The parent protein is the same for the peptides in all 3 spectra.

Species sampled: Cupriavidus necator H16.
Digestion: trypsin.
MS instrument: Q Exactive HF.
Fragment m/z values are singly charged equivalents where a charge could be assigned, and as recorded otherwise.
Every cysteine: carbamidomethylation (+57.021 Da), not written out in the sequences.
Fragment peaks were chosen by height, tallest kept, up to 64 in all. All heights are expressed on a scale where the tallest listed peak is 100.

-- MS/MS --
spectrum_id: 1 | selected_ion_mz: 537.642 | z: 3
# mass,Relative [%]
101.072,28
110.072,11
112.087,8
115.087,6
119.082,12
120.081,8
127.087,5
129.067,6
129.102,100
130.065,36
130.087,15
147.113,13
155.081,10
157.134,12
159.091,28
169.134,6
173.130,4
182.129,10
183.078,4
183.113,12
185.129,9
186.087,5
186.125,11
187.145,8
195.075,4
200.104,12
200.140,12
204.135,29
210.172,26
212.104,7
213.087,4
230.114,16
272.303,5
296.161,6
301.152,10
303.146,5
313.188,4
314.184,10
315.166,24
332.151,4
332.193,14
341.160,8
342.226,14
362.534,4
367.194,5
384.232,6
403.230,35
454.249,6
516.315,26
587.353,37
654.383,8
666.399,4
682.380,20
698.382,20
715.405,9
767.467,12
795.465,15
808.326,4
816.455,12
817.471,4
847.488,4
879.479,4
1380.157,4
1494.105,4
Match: GKRPGWLTQALAQGK
ID confidence: 99%
Annotated peaks: 147.113: y1 +K, 204.135: y2 +G, 332.193: y3 +Q, 403.230: y4 +A, 516.315: y5 +L, 587.353: y6 +A, 715.405: y7 +Q, 816.455: y8 +T, 186.125: b2 +GK, 342.226: b3 +R, 682.380: b6 +PGW, 795.465: b7 +L, 129.102: y1-H2O, 130.087: y1-NH3, 314.184: y3-H2O, 315.166: y3-NH3, 698.382: y7-NH3, 879.479: b8-NH3, 654.383: a6, 767.467: a7, 301.152: internal-TQA, 313.188: internal-QAL, 341.160: internal-PGW, 454.249: internal-PGWL, 101.072: imm(Q), 112.087: imm(R-NH3), 159.091: imm(W)

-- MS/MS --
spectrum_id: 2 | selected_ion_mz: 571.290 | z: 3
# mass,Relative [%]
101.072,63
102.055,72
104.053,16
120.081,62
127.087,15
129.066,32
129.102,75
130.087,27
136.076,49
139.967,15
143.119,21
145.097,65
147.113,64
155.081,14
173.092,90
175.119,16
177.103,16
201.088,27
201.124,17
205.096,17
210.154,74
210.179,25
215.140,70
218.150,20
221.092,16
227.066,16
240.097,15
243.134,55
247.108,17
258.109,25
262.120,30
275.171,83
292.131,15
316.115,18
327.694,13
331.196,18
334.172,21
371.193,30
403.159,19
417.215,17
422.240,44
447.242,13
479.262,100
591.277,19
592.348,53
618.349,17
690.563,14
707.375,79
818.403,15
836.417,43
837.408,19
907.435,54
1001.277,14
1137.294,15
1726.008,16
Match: IEQYGLTAEDLGFGAK
ID confidence: 99%
Annotated peaks: 147.113: y1 +K, 218.150: y2 +A, 275.171: y3 +G, 422.240: y4 +F, 479.262: y5 +G, 592.348: y6 +L, 707.375: y7 +D, 836.417: y8 +E, 243.134: b2 +IE, 371.193: b3 +Q, 591.277: b5 +YG, 129.102: y1-H2O, 130.087: y1-NH3, 201.124: y2-NH3, 818.403: y8-H2O, 215.140: a2, 129.066: internal-GA, 145.097: internal-TA-CO, 155.081: internal-TA-H2O, 173.092: internal-TA, 177.103: internal-GF-CO, 201.088: internal-AE, 205.096: internal-GF, 221.092: internal-YG, 240.097: internal-EQ-H2O, 258.109: internal-EQ, 262.120: internal-GFG, 292.131: internal-QY, 316.115: internal-AED, 101.072: imm(Q), 102.055: imm(E), 120.081: imm(F), 136.076: imm(Y)

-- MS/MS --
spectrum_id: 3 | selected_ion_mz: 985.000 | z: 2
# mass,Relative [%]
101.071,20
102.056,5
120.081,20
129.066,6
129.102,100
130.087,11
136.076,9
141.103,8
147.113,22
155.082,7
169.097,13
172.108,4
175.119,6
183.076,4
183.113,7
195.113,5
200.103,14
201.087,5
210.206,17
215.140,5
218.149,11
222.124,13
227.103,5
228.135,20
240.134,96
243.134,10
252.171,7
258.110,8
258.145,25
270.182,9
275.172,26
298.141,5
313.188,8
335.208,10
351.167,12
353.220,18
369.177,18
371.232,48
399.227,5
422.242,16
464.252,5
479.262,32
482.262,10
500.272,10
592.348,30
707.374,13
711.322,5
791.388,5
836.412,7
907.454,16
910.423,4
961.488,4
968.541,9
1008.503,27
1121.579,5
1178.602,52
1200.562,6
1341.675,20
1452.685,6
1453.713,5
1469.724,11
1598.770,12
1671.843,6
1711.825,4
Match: EKIEQYGLTAEDLGFGAK
ID confidence: 99%
Annotated peaks: 147.113: y1 +K, 218.149: y2 +A, 275.172: y3 +G, 422.242: y4 +F, 479.262: y5 +G, 592.348: y6 +L, 707.374: y7 +D, 836.412: y8 +E, 907.454: y9 +A, 1008.503: y10 +T, 1121.579: y11 +L, 1178.602: y12 +G, 1341.675: y13 +Y, 1469.724: y14 +Q, 1598.770: y15 +E, 1711.825: y16 +I, 258.145: b2 +EK, 371.232: b3 +I, 500.272: b4 +E, 791.388: b6 +QY, 961.488: b8 +GL, 129.102: y1-H2O, 130.087: y1-NH3, 1452.685: y14-NH3, 240.134: b2-H2O, 353.220: b3-H2O, 482.262: b4-H2O, 102.056: a1, 129.066: internal-GA, 183.076: internal-AE-H2O, 201.087: internal-AE, 215.140: internal-LT, 243.134: internal-IE, 258.110: internal-EQ, 101.071: imm(Q), 120.081: imm(F), 136.076: imm(Y)

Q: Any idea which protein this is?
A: H-NS histone family protein (H16_B0227, Q0K4P6).

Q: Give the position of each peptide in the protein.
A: EKIEQYGLTAEDLGFGAK (35-52), IEQYGLTAEDLGFGAK (37-52), GKRPGWLTQALAQGK (80-94).

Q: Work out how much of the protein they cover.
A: 33 of the 102 residues, or 32%.